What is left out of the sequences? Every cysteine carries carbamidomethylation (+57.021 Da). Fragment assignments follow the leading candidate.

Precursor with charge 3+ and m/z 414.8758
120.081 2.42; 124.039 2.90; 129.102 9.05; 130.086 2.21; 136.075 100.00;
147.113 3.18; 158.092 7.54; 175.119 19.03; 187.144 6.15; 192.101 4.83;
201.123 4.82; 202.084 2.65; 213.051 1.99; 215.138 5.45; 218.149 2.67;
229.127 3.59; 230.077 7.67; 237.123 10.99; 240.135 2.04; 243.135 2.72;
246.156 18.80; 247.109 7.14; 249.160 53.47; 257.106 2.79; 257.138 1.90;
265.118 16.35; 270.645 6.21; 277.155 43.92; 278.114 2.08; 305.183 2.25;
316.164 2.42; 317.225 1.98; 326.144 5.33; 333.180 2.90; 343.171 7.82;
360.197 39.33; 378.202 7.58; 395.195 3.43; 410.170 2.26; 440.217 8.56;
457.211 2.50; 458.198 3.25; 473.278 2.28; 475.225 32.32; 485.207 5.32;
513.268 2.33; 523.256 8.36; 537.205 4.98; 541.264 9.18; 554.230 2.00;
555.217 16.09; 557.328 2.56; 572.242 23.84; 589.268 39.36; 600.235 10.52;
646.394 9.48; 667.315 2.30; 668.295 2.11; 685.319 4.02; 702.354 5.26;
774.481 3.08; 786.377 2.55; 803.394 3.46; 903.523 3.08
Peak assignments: 136.075: immonium Y, 158.092: y1-NH3, 175.119: y1, 187.144: internal-TL-CO, 215.138: internal-TL, 229.127: y2-NH3, 230.077: internal-ND, 237.123: internal-YT-CO, 246.156: y2, 247.109: internal-YT-H2O, 249.160: a2, 265.118: internal-YT, 277.155: b2, 343.171: y3-NH3, 360.197: y3, 378.202: internal-LYT, 440.217: b3, 457.211: y4-H2O, 458.198: y4-NH3, 475.225: y4, 513.268: a4, 523.256: b4-H2O, 541.264: b4, 572.242: y5-NH3, 589.268: y5, 685.319: y6-NH3, 702.354: y6, 786.377: y7-NH3, 803.394: y7
Top hit: YLYTLNDNAR
P(correct): 99%
Bond coverage: 8 of 9
Protein match: Fibronectin (FN1, P02751)
Location: 1973-1982

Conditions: The biological material was derived from Homo sapiens. Conditions of this sample: material: L-PRF conditioned medium; extract: conditioned medium, 3 kDa ultrafiltration. Protease used: trypsin. Tandem mass spectra were obtained on LTQ Orbitrap Elite by means of HCD fragmentation.